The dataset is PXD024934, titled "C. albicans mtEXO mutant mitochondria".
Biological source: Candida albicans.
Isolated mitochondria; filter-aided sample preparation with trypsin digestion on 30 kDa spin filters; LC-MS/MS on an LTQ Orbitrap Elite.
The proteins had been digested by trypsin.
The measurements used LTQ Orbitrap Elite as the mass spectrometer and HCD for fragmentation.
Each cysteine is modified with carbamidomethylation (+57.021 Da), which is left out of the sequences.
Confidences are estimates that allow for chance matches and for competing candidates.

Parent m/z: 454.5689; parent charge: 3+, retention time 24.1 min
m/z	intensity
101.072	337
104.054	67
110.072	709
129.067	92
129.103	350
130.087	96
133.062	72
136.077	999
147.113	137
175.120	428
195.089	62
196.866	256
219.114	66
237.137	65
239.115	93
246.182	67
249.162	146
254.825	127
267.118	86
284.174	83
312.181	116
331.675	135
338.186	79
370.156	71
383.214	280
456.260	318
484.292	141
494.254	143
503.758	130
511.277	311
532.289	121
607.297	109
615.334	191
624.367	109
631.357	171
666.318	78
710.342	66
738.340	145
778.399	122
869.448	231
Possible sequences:
  INQHGGMIQAHR, probability 99%
Modified residues: none; Molecular formula: C56H92N22O16S; Theoretical neutral mass: 1360.6782 Da; Intensity explained: 44%; Backbone bonds with an ion: 8 of 11; Taxon: Candida albicans; Order taken from the database: I1-Q3
Identified fragments:
ion	m/z
Q immonium	101.072
M immonium	104.054
H immonium	110.072
y1	175.120
y2	312.181
b3-H2O	338.186
y3	383.214
y4-NH3	494.254
y9 2+	503.758
y4	511.277
b6	607.297
y5	624.367
a7	710.342
b7	738.340
y8	869.448